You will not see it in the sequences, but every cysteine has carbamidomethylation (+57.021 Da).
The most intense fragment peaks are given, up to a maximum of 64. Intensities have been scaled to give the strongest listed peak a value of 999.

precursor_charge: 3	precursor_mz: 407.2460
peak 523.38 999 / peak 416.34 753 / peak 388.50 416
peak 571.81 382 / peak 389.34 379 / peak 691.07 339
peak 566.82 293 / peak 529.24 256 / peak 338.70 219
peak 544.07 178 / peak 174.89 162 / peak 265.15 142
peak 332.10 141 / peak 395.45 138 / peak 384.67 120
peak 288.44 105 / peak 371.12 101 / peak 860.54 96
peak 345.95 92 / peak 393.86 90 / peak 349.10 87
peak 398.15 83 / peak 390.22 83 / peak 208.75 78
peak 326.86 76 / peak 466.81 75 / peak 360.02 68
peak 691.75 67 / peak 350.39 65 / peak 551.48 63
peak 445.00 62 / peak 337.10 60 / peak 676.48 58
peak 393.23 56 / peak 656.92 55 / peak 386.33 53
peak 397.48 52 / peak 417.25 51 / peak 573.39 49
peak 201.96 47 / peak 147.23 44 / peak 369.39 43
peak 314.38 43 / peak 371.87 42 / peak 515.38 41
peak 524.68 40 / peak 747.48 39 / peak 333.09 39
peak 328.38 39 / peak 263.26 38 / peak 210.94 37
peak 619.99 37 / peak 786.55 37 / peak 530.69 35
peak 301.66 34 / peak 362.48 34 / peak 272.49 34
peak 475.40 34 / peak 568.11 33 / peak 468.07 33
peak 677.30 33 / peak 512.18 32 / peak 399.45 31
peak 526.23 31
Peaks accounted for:
416.34	y3 +QLR
529.24	y4 +L
265.15	y4^2
338.70	y5^2 +F
860.54	y7 +IA
349.10	y9^3 +GK
566.82	y10^2 +S
360.02	b4
544.07	b6 +IA
272.49	b6^2
691.07	b7 +F
345.95	b7^2
466.81	b9^2 +LQ
398.15	y3-H2O
393.86	b8-H2O^2
332.10	a4
174.89	b2 or y1
523.38	y9^2 or b10^2
417.25	y3+i
Rank 1: SSGKIAFLQLR - near certain, 99%
Mods: none | Chemical formula: C55H94N16O15 | Precursor mass error: +6.3 ppm | Matched intensity: 55% | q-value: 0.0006 | Protein: Asparagine--tRNA ligase (asnS, A0A2T5ILL7) | Residues: 23-33 | Precursor neutral mass: 1218.716 Da

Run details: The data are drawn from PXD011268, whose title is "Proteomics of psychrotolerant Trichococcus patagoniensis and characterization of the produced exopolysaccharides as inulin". Sample source (organism): Trichococcus patagoniensis. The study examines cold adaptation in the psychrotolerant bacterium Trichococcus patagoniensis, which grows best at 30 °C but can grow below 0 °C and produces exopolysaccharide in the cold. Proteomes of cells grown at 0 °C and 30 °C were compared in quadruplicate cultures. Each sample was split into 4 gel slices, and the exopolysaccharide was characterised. Sample details: strain: DSM 18806T; material: cells; treatment: growth at 0 °C; extract: French press lysate, in-gel tryptic digest; fraction: gel slice c. Protease used: trypsin. Which instrument and fragmentation? LTQ Orbitrap and CID. Fragment m/z values are accurate only to about 0.5.